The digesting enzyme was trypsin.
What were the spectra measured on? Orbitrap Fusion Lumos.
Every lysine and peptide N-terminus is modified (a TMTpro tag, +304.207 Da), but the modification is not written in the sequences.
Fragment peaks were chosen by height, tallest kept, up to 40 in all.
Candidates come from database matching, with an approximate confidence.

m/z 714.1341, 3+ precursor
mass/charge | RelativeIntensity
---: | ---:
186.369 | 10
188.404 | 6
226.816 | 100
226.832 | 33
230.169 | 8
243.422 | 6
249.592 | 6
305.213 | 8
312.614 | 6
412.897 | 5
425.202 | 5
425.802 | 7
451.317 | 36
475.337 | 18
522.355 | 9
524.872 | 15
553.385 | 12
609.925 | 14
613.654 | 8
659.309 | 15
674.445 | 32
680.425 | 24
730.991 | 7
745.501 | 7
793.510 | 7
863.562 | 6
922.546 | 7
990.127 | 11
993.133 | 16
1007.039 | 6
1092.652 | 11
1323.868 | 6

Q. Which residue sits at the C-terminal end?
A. K, that is, lysine.

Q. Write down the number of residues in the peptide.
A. 12 residues.

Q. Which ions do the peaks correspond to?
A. 451.317: y1, 522.355: y2, 680.425: y4, 793.510: y5, 922.546: y6, 1092.652: y8, 425.802: b2++, 475.337: b3++, 524.872: b4++, 553.385: b5++, 609.925: b6++, 674.445: b7++, 730.991: b8++, 305.213: whole tag

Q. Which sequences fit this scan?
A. KLVVGLEIGTAK (very high)

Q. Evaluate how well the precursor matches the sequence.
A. The error is -0.4 ppm relative to the theoretical m/z of 714.1344.

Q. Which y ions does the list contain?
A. y1, y2, y4, y5, y6 and y8.

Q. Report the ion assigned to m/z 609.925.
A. The identity of the m/z 609.925 peak is b6++: the first 6 residues (KLVVGL), charge 2+.